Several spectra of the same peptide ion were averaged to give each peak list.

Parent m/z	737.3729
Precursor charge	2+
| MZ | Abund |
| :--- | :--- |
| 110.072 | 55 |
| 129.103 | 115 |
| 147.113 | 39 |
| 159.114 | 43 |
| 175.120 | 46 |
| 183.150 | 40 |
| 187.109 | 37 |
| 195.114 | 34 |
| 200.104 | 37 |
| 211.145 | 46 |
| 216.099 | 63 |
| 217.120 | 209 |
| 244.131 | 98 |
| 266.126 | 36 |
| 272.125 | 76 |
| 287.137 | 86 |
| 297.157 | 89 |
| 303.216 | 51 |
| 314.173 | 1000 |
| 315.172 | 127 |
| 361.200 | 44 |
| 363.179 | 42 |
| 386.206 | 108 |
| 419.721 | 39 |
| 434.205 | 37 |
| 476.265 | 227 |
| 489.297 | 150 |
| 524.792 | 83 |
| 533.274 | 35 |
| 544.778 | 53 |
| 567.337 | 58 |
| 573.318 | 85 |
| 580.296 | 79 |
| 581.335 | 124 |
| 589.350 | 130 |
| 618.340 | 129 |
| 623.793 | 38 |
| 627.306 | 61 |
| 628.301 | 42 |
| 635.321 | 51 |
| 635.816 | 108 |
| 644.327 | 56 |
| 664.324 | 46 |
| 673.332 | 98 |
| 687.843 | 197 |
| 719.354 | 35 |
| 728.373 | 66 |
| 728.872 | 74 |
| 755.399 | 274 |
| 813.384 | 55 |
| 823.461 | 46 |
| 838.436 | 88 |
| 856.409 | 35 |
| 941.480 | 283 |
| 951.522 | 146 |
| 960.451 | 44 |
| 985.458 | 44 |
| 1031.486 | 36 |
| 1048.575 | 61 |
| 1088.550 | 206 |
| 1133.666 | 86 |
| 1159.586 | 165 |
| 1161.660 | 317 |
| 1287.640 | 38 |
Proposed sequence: VSQAFWHEWRK
Certainty: 99%
Modified residues: none | Explained intensity: 46% | From protein: Fumarate reductase flavoprotein subunit (frdA, P00363) | Organism: Escherichia coli | Residues the ladder does not order: none
Matched peaks: 110.072 (Imm-H); 129.103 (y1-H2O); 147.113 (y1); 159.114 (a2); 187.109 (b2); 200.104 (int QA); 216.099 (int SQ); 287.137 (int SQA); 297.157 (b3-H2O); 303.216 (y2); 315.172 (b3); 386.206 (b4); 434.205 (int SQAF); 489.297 (y3); 533.274 (b5); 544.778 (y7^2+); 580.296 (y8^2+); 618.340 (y4); 635.321 (y9-H2O^2+); 635.816 (y9-NH3^2+); 644.327 (y9^2+); 664.324 (b10^2+); 687.843 (y10^2+); 719.354 (b6); 728.373 (prec-H2O^2+); 728.872 (prec-H2O^2+ M+1); 755.399 (y5); 856.409 (b7); 941.480 (y6); 985.458 (b8); 1088.550 (y7); 1159.586 (y8); 1287.640 (y9)

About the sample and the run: The sample was obtained from Escherichia coli. The peptide ions were fragmented by HCD.